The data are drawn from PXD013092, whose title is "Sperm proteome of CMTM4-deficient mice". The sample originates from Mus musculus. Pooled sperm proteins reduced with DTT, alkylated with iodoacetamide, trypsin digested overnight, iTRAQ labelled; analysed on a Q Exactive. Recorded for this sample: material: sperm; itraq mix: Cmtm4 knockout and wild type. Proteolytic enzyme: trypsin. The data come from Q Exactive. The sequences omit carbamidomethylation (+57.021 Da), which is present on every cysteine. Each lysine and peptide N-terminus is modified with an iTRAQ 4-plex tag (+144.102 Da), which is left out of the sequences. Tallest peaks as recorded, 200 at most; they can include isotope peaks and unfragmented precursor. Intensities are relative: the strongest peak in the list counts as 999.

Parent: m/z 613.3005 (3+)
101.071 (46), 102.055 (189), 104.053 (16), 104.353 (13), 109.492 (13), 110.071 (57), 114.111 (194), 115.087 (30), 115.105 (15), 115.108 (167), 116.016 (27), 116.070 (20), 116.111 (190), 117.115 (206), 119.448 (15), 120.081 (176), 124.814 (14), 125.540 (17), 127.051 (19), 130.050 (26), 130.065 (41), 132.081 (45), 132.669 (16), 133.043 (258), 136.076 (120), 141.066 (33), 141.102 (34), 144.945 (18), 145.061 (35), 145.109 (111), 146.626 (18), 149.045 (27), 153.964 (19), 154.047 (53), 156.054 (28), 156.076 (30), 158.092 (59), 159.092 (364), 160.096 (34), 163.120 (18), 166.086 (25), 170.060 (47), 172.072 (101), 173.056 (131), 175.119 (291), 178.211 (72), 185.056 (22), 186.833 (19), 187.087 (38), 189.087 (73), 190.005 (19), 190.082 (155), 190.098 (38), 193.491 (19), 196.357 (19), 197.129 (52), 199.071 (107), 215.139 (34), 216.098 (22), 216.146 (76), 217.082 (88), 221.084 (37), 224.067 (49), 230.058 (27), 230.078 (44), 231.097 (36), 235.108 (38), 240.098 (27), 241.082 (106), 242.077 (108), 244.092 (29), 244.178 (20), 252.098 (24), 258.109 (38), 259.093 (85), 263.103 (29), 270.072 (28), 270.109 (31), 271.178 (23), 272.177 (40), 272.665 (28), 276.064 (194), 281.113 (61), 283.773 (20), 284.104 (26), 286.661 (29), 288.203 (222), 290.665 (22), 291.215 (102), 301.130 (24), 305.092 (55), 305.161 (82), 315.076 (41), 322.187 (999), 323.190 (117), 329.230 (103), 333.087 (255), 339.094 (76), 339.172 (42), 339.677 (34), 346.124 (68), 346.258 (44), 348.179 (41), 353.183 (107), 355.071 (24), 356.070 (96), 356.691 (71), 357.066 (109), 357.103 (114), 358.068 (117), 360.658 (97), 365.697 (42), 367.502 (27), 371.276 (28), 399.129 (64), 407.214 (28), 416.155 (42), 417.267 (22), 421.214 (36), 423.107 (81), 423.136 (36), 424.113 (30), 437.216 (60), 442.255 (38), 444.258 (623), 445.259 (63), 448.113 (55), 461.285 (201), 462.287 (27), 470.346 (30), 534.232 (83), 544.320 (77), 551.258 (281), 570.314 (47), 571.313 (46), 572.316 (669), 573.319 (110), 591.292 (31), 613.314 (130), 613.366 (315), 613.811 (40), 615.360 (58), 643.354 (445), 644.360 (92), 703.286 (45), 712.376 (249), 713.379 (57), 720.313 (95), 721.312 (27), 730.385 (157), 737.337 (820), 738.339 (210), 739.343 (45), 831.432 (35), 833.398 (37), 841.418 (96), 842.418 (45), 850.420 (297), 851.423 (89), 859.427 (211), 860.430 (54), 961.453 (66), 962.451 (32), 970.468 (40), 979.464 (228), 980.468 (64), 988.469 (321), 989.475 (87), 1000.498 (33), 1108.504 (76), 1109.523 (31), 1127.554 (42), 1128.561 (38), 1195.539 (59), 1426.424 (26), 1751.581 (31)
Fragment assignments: 101.071 [imm(Q)] | 102.055 [imm(E)] | 114.111 [reporter] | 115.105 [reporter] | 115.108 [reporter] | 116.111 [reporter] | 117.115 [reporter] | 120.081 [imm(F)] | 145.109 [whole tag] | 158.092 [y1-17] | 159.092 [imm(W)] | 160.096 [imm(W)+i] | 175.119 [y1] | 189.087 [int. SE-28] | 199.071 [int. SE-18] | 216.098 [int. DQ-28] | 216.146 [b1] | 217.082 [int. SE] | 230.078 [int. ND] | 231.097 [int. EE-28] | 235.108 [int. DF-28] | 241.082 [int. EE-18] | 244.092 [int. DQ] | 259.093 [int. EE] | 263.103 [int. DF] | 301.130 [int. WN] | 305.161 [y2-17] | 322.187 [y2] | 323.190 [y2+i] | 329.230 [b2] | 346.124 [int. SEE] | 360.658 [y5-17^2] | 416.155 [int. WND] | 437.216 [y3] | 444.258 [b3] | 445.259 [b3+i] | 534.232 [y4-17] | 544.320 [a4] | 551.258 [y4] | 572.316 [b4] | 573.319 [b4+i] | 615.360 [a5] | 643.354 [b5] | 644.360 [b5+i] | 712.376 [b6-18] | 713.379 [b6-18+i] | 720.313 [y5-17] | 721.312 [y5-17+i] | 730.385 [b6] | 737.337 [y5] | 738.339 [y5+i] | 739.343 [y5+2i] | 831.432 [a7] | 833.398 [y6-17] | 841.418 [b7-18] | 842.418 [b7-18+i] | 850.420 [y6] | 851.423 [y6+i] | 859.427 [b7] | 860.430 [b7+i] | 961.453 [y7-18] | 962.451 [y7-18+i] | 970.468 [b8-18] | 979.464 [y7] | 980.468 [y7+i] | 988.469 [b8] | 989.475 [b8+i] | 1108.504 [y8] | 1195.539 [y9]
Top candidate: ALDQASEEIWNDFR (99%)
Mods: only the fixed ones | Formula: C78[13C]3H120N21[15N]O27 | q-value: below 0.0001 | From protein: Methionine aminopeptidase 2 (Metap2, O08663) | Position in protein: 157-170 | Measured neutral mass: 1836.880 Da